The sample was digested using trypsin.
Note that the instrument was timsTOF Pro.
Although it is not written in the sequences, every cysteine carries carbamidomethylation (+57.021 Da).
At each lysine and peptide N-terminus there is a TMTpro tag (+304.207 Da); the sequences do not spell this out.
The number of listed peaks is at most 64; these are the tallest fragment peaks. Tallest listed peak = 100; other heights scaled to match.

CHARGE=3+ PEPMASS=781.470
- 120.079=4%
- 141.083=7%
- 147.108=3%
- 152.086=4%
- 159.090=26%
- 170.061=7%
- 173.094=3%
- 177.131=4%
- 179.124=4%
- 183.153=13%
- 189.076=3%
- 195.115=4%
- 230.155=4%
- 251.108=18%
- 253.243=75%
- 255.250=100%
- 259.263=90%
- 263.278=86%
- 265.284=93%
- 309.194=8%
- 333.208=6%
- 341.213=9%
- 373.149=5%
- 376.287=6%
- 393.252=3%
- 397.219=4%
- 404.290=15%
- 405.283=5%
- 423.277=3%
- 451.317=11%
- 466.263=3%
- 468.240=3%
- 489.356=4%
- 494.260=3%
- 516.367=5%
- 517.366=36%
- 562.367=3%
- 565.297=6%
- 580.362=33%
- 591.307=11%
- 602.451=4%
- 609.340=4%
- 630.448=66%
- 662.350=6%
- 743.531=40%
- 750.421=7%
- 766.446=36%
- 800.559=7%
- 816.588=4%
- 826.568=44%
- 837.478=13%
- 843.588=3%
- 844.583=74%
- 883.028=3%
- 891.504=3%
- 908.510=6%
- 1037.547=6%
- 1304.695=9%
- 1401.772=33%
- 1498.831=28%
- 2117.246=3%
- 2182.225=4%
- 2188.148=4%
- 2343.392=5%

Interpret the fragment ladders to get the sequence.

Neutral precursor mass: 2341.388 Da, from m/z 781.470 at charge 3+.

We read the y series from the C-terminus, starting from water plus a proton (19.018):
y1 451.317: +432.299 = K(+304.21)
y2 580.362: +129.045 = E
y3 766.446: +186.084 = W
y4 837.478: +71.032 = A
y5 908.510: +71.032 = A
y6 1037.547: +129.037 = E
y? 1304.695: +267.148 = a gap, left open
Last y ion to whole peptide (MH+): 1037.70 = a gap, left open

b ladder (N-terminus first), start = proton (1.007):
b1 404.290: +403.283 = V with the terminal +304.21
b2 517.366: +113.076 = L/I
b3 630.448: +113.082 = L/I
b4 743.531: +113.083 = L/I
b5 844.583: +101.052 = T

b 844.583 plus y 1304.695 differs from the neutral mass plus two protons by 194.12 = tentatively P + P

Putting the steps together: VLLLT[gap 194.12][gap 267.148]EAAWEK. This is not a full sequence. Read L as L or I.

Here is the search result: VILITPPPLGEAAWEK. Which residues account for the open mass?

The gap of 194.12 is PP, calculated 194.106.
The gap of 267.148 is PLG, calculated 267.158.
Whole peptide: calculated 2341.391 Da, measured 2341.388.

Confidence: 99%
Marked peaks: [(844.58, "b(5)"), (630.45, "b(3)"), (826.57, "b(5)-H2O"), (743.53, "b(4)"), (766.45, "y(3)"), (517.37, "b(2)"), (580.36, "y(2)"), (1401.77, "y(10)"), (1498.83, "y(11)"), (159.09, "immonium W"), (404.29, "b(1)"), (837.48, "y(4)"), (451.32, "y(1)"), (1304.70, "y(9)"), (908.51, "y(5)"), (565.30, "PPLGEA internal"), (1037.55, "y(6)"), (376.29, "a(1)"), (816.59, "a(5)"), (602.45, "a(3)"), (494.26, "PPLGE internal"), (891.50, "y(5)-NH3")]